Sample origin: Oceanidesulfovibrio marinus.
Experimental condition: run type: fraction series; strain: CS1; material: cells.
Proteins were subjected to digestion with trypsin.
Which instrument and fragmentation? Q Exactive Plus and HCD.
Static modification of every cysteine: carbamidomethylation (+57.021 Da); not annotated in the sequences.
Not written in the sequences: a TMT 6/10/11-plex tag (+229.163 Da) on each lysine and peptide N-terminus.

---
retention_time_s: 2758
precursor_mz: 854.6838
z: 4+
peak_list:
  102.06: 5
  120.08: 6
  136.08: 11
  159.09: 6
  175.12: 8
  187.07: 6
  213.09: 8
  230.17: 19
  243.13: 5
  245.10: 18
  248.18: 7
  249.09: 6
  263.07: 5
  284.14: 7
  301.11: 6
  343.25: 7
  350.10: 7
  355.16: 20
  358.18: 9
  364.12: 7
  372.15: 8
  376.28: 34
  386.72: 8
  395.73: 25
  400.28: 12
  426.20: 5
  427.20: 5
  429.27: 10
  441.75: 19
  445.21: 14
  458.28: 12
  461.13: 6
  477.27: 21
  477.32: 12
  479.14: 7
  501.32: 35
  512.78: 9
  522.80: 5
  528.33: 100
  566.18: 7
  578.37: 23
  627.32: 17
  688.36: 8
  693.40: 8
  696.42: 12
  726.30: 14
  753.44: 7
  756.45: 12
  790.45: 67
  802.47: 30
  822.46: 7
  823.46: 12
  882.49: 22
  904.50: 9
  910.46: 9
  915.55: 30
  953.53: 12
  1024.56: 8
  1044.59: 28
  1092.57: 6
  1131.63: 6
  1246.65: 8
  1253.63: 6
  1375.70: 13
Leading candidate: QAVPAGEAANDLETPM(ox)ISPWSTNPDTTK (0.99)
Formula: C142[13C]8H237N35[15N]2O51S
Calculated monoisotopic mass: 3414.7019 Da
Error: +1.2 ppm
Share of listed intensity explained: 59%
Backbone bonds with an ion: 17 of 27
Source protein: ABC transporter substrate-binding protein (DQK91_13695, A0A6P1ZF97)
Neutral mass: 3414.706 Da
Order taken from the database: Q1-A2, P4-A5, N10-D11, L12-T14, P15-S18, P19-W20, S21-T22
Ions assigned: 102.06 immonium E, 159.09 immonium W, 187.07 internal-GE, 213.09 internal-PD, 230.17 whole tag, 243.13 internal-LE, 245.10 internal-PM(ox), 284.14 internal-PW, 301.11 internal-AND, 355.16 internal-PAGE, 358.18 internal-PM(ox)I, 372.15 internal-AAND, 376.28 y1, 386.72 y5-H2O²⁺, 395.73 y5²⁺, 426.20 internal-PAGEA, 429.27 b2, 445.21 internal-PM(ox)IS, 477.32 y2, 528.33 b3, 578.37 y3, 688.36 y10²⁺, 693.40 y4, 696.42 b5, 753.44 b6, 790.45 y5, 882.49 b7, 904.50 y6, 910.46 y14²⁺, 953.53 b8, 1024.56 b9, 1092.57 y8, 1253.63 b11, 1375.70 y10